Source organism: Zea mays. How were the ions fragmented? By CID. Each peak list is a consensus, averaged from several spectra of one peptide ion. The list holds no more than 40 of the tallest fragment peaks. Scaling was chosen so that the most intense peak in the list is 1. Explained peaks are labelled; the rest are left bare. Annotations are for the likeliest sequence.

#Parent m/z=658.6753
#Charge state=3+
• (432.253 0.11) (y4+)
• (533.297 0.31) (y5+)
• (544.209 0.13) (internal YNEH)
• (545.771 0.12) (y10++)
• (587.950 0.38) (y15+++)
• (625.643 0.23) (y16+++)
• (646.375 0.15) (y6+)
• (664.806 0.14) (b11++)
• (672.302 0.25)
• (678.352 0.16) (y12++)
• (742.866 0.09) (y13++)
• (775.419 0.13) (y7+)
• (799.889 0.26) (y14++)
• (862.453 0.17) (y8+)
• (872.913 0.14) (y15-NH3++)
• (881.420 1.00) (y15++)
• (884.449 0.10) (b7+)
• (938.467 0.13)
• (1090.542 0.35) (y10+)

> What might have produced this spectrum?
VIYNEHKPMSEITSGLR [0.99]